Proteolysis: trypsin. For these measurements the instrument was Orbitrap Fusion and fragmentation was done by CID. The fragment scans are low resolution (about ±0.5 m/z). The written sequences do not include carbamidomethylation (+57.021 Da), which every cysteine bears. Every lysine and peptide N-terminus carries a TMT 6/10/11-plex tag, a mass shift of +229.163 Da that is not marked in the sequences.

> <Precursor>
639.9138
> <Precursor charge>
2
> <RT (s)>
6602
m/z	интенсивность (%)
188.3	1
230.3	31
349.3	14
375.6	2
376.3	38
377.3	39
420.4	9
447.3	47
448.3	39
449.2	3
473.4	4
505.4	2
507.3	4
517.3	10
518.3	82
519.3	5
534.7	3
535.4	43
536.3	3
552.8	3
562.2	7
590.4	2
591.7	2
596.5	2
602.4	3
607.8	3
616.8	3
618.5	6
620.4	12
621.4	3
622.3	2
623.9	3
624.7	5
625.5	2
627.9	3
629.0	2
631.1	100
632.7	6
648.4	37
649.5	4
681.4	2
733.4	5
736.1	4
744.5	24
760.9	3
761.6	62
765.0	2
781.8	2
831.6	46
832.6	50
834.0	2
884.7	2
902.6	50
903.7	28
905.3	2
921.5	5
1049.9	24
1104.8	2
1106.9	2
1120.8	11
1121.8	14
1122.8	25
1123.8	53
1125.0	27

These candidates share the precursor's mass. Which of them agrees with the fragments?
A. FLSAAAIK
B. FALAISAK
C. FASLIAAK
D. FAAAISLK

Answer: C

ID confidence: 0.99
Marked peaks: 349.3 = a1, 376.3 = y1, 377.3 = b1, 420.4 = a2, 447.3 = y2, 507.3 = a3, 517.3 = b3-H2O, 518.3 = y3, 519.3 = y3 isotope, 535.4 = b3, 536.3 = b3 isotope, 620.4 = a4, 631.1 = p-H2O 2+, 648.4 = b4, 649.5 = b4 isotope, 744.5 = y5, 761.6 = b5, 831.6 = y6, 832.6 = b6, 902.6 = y7